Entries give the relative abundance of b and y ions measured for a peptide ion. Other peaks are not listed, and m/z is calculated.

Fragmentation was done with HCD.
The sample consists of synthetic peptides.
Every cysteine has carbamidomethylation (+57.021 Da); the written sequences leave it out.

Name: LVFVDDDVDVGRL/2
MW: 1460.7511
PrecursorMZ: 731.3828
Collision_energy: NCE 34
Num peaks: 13
213.160 77 b2
288.203 2 y2
345.224 14 y3
360.228 23 b3
444.293 53 y4
559.320 20 y5
658.388 28 y6
773.415 27 y7
888.442 33 y8
1003.469 100 y9
1102.537 46 y10
1249.606 61 y11
1348.674 3 y12

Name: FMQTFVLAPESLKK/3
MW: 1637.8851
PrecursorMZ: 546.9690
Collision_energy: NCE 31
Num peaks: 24
147.113 12 y1
275.208 8 y2
279.116 6 b2
351.213 46 y6++
386.732 10 y7++
388.292 2 y3
407.175 8 b3
443.274 5 y8++
475.324 12 y4
492.808 2 y9++
508.222 5 b4
616.866 3 y11++
655.291 13 b5
680.895 2 y12++
701.419 100 y6
746.416 4 y13++
746.897 2 b13++
754.359 16 b6
772.456 42 y7
867.443 7 b7
885.540 35 y8
984.609 10 y9
1131.677 7 y10
1232.725 2 y11

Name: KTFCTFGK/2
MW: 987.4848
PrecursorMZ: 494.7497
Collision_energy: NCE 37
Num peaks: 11
147.113 36 y1
204.134 100 y2
230.150 14 b2
351.203 94 y3
452.250 58 y4
537.249 3 b4
612.281 75 y5
638.297 11 b5
759.349 78 y6
842.387 17 b7
860.397 100 y7

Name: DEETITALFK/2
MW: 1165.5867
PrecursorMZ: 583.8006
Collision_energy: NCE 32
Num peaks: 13
147.113 16 y1
245.077 100 b2
294.181 42 y2
346.721 2 y6++
374.119 19 b3
407.265 24 y3
475.167 9 b4
478.302 29 y4
579.350 79 y5
692.434 49 y6
793.482 76 y7
922.524 70 y8
1051.567 2 y9

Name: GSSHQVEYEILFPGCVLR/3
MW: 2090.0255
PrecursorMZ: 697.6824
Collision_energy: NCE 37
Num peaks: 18
175.119 17 y1
288.203 3 y2
351.192 28 y6++
369.152 4 b4
387.271 4 y3
424.726 3 y7++
497.210 3 b5
547.302 7 y4
596.279 4 b6
604.324 22 y5
701.376 100 y6
725.321 4 b7
848.445 39 y7
888.385 4 b8
961.529 22 y8
1017.427 12 b9
1074.613 4 y9
1130.511 3 b10

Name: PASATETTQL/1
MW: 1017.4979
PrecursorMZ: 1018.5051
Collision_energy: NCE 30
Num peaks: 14
169.097 29 b2
256.129 62 b3
260.160 21 y2
327.166 68 b4
361.208 14 y3
428.214 66 b5
462.256 9 y4
557.257 100 b6
591.298 8 y5
658.304 64 b7
692.346 10 y6
759.352 31 b8
850.415 4 y8
887.411 41 b9

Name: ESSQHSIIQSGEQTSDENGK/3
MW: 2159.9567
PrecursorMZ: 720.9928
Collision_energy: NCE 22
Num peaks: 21
439.696 22 y8++
505.749 44 b9++
549.265 22 b10++
562.247 22 y5
576.244 44 y11++
640.273 44 y12++
642.297 89 b12++
649.279 67 y6
696.815 22 y13++
706.326 67 b13++
750.326 100 y7
756.850 44 b14++
769.348 33 b7
878.385 56 y8
882.432 56 b8
1007.428 22 y9
1010.490 33 b9
1064.449 33 y10
1097.522 11 b10
1151.481 56 y11
1283.586 22 b12

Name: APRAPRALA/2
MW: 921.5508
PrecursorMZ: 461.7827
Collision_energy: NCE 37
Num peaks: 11
169.097 6 b2
203.139 10 y2
325.198 41 b3
360.717 9 b7++
377.738 4 y7++
396.235 8 b4
417.259 7 b8++
426.264 100 y8++
527.330 29 y5
598.367 45 y6
720.426 3 b7

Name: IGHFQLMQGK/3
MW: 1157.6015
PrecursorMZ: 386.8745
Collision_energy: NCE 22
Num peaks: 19
147.113 7 y1
204.134 10 y2
232.120 3 y4++
288.662 2 y5++
292.153 7 b5++
308.172 6 b3
332.193 14 y3
348.695 3 b6++
426.226 1 y7++
455.240 2 b4
463.233 34 y4
494.755 3 y8++
506.755 2 b9++
523.266 100 y9++
576.317 17 y5
583.299 19 b5
696.383 10 b6
704.376 4 y6
851.444 10 y7

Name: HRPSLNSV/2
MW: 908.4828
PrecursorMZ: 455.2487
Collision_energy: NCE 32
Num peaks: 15
118.086 22 y1
205.118 46 y2
239.630 8 b4++
294.167 71 b2
296.172 18 b5++
319.161 4 y3
353.193 100 b6++
396.709 44 b7++
432.245 4 y4
478.252 16 b4
591.336 50 b5
616.330 13 y6
705.379 82 b6
772.431 13 y7
792.411 14 b7

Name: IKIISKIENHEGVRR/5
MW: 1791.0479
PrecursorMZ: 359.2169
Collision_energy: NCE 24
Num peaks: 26
166.114 3 y2++
175.119 14 y1
242.186 12 b2
244.159 25 y4++
251.809 17 y6+++
289.823 14 y7+++
308.680 28 y5++
331.220 5 y2
332.837 6 y8+++
342.244 2 b6++
355.270 9 b3
370.532 38 y9+++
377.209 14 y6++
392.908 3 b10+++
413.230 28 y10+++
434.231 31 y7++
442.241 97 y11+++
479.936 100 y12+++
487.310 2 y4
498.752 63 y8++
517.630 43 y13+++
520.329 2 b9++
555.294 65 y9++
619.342 12 y10++
662.858 43 y11++
719.400 3 y12++